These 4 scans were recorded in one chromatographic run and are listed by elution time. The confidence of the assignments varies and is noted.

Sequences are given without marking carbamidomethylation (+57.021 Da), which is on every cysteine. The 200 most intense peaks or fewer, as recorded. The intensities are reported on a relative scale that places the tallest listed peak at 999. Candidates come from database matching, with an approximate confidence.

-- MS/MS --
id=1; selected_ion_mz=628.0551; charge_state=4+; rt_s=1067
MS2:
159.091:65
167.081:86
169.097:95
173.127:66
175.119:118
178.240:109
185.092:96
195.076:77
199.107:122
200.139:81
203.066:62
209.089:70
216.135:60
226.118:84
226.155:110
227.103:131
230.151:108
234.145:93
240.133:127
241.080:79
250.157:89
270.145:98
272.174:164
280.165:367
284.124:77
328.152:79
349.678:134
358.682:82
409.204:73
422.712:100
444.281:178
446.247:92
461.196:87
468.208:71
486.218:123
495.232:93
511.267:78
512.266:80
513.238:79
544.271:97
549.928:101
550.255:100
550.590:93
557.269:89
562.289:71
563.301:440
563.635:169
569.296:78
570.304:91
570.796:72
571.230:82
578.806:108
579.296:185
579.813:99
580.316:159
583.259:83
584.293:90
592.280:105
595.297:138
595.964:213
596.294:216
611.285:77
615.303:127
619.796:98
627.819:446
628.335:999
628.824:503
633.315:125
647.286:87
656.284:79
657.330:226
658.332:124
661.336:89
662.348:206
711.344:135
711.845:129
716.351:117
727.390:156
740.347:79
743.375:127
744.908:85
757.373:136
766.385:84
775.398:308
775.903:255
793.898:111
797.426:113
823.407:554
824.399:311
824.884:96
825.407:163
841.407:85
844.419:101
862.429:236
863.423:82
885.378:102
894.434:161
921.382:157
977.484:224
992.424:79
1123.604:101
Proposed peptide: KTGTSGTTQPETVTKAPS[+79.9663]PEQQR
Confidence: strong
Also possible: -
Elemental formula: C100H170N31O42P; Residues the ladder does not order: K1-T2, G3-T7, T8-Q9, P10-E11, T14-K15, P17-S18, P19-Q22
Fragment annotation:
y7-H3PO4 823.407
y14 2+ 824.399
y14-H3PO4 2+ 775.398
y14-H3PO4 2+ M+1 775.903
b9 862.429
y5 657.330
y12-H3PO4 2+ 662.348
y8-H3PO4 894.434
y7 921.382
b12 2+ 595.297
y12 2+ 711.344
y12 2+ M+1 711.845
b7-H2O 615.303
b7 633.315
y5 M+1 658.332
y1 175.119
b8-H2O 716.351
b2 230.151
y14 3+ 549.928
b9-H2O 844.419
b9-H2O 2+ 422.712
b3-NH3 270.145
y7 2+ 461.196
b8-H2O 2+ 358.682
y8 992.424
int. PET 328.152
y10 2+ 611.285
y10-H3PO4 2+ 562.289

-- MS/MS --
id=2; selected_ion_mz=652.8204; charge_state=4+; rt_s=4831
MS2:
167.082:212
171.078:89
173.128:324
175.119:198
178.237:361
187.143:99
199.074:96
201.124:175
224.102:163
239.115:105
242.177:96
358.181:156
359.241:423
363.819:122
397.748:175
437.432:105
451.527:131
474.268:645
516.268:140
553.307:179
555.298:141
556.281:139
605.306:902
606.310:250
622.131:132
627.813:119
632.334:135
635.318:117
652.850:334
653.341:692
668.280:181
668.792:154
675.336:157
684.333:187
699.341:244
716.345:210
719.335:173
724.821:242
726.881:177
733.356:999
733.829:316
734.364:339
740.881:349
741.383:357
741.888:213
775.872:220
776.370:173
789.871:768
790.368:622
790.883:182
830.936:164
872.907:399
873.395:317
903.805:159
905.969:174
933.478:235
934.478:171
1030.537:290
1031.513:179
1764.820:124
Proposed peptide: KGDKSNS[+79.9663]PAHYSLLPSLQMDALR
Confidence: moderate
Also possible: KGDKS[+79.9663]NSPAHYSLLPSLQMDALR (very weak); KGDKSNSPAHYS[+79.9663]LLPSLQMDALR (very weak)
Same sequence; the site is what is uncertain.
Fragment annotation (best match):
y5 605.306
b14 2+ 789.871
y4 474.268
b14 2+ M+1 790.368
y3 359.241
b16-H2O 2+ 872.907
b14-H3PO4 2+ M+1 741.383
b14-H3PO4 2+ 740.881
int. SL-CO 173.128
b16-NH3 2+ 873.395
y9 1030.537
y5 M+1 606.310
b7-H3PO4 699.341
b13-NH3 2+ 724.821
y8 933.478
b14-H3PO4 2+ M+2 741.888
y6-NH3 716.345
y1 175.119
int. SL 201.124
y8 M+1 934.478
y6-H2O 2+ 358.181
b12 3+ 451.527

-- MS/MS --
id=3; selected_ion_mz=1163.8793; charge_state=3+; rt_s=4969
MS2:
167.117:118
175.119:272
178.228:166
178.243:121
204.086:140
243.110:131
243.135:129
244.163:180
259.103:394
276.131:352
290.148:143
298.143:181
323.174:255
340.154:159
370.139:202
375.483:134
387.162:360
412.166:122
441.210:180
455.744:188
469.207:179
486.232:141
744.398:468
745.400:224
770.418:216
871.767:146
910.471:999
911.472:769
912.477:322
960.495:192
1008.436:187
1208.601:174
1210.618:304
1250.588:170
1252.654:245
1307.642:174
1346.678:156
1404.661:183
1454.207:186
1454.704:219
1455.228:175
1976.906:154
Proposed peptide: SGNQVSEYISNTFLDKQNDVEIPS[+79.9663]PTQKDR
Confidence: strong
Also possible: -
Elemental formula: C145H230N41O57P; Residues the ladder does not order: S1-N3, S6-V20, E21-I22, P23-S24, P25-K28
Fragment annotation:
y8-H3PO4 910.471
y8-H3PO4 M+1 911.472
y6 744.398
b3 259.103
b4 387.162
y8-H3PO4 M+2 912.477
y1 175.119
y6 M+1 745.400
b4-NH3 370.139
y8-H3PO4 2+ 455.744
y8 1008.436
b5-NH3 469.207
y10 1250.588
y2 290.148
b5 486.232
int. NQ 243.110
int. EI 243.135

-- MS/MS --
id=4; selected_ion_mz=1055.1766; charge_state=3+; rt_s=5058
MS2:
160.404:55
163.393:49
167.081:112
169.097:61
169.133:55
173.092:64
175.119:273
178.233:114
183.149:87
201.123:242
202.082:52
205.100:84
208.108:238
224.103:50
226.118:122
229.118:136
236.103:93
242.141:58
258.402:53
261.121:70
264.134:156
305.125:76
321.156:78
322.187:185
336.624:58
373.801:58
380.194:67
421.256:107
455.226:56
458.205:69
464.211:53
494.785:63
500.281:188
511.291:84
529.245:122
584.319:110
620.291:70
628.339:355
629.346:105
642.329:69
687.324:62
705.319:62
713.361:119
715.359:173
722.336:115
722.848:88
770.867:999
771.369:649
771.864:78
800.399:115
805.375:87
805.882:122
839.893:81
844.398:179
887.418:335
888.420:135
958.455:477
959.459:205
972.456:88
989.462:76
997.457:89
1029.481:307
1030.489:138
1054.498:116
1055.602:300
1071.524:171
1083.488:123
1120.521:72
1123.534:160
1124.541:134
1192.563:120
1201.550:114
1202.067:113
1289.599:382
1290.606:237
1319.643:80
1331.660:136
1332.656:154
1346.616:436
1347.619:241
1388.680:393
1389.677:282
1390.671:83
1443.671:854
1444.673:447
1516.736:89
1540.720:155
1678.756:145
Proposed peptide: T[+79.9663]MATAALAASPAPVSNLQGPYLASGDQPLDR
Confidence: very weak
Also possible: TMATAALAAS[+79.9663]PAPVSNLQGPYLASGDQPLDR (very weak); TMAT[+79.9663]AALAASPAPVSNLQGPYLASGDQPLDR (very weak)
Same sequence; the site is what is uncertain.
Fragment annotation (best match):
y9 958.455
y13 1388.680
y5 628.339
y8 887.418
y13 M+1 1389.677
y1 175.119
y9 M+1 959.459
y4 500.281
y12 M+1 1332.656
y12 1331.660
y8 M+1 888.420
b6-H3PO4 529.245
b8-H3PO4 713.361
y5 M+1 629.346
y14 1516.736
y13 M+2 1390.671
b7-H3PO4 642.329
b5-H3PO4 458.205

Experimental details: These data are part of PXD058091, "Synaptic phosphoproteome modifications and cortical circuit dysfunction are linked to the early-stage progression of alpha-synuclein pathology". Origin (species): Mus musculus. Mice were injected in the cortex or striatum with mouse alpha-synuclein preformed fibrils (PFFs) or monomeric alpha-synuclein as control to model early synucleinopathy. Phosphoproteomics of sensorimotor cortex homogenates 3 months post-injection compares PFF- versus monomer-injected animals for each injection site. Recorded for this sample: strain: C57; material: sensorimotor cortex homogenate; treatment: alpha-synuclein preformed fibrils; time: 3 months post-injection; extract: phosphopeptide enrichment (PolyMAC). Digestion of the proteins employed trypsin. Spectra were acquired by HCD fragmentation; the instrument was Orbitrap Fusion Lumos.